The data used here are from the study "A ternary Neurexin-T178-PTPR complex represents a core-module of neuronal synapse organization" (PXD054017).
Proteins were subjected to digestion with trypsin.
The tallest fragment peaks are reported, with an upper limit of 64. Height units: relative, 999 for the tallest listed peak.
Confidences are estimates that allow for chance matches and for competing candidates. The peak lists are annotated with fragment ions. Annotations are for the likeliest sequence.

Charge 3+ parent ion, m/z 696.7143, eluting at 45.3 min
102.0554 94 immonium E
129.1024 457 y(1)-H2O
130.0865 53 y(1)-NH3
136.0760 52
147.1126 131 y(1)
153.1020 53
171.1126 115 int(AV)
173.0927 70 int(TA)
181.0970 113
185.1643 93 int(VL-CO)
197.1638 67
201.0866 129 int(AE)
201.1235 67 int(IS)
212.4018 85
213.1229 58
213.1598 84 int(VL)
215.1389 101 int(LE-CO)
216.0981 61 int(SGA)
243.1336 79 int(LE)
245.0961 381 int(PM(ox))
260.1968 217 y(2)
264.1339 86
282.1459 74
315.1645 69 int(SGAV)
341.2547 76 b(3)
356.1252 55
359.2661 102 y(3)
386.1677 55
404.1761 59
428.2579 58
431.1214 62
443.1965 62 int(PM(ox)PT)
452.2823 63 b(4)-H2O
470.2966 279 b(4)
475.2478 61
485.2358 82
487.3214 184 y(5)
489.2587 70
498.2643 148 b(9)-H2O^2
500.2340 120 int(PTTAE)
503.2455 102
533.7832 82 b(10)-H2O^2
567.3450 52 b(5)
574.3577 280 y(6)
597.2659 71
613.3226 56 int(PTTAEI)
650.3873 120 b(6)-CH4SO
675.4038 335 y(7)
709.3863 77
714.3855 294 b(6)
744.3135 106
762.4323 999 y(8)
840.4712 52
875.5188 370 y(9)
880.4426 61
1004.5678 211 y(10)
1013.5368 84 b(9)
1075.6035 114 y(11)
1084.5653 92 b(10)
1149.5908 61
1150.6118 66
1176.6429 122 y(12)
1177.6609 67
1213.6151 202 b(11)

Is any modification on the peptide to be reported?
Yes, the peptide carries oxidation on M6.

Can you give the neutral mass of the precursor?
Multiplying (m/z − 1.00728) by 3 gives a neutral mass of 2087.121 Da.

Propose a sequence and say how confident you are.
KVLEPM(ox)PTTAEISTSGAVLK, 0.99

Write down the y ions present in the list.
y1, y2, y3, y5, y6, y7, y8, y9, y10, y11 and y12.

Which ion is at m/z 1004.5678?
The ion at m/z 1004.5678 is y(10), corresponding to the last 10 residues (EISTSGAVLK), charge 1+.

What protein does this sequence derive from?
Contactin-1 (Cntn1, Q63198, Rattus norvegicus), residues 277 to 296.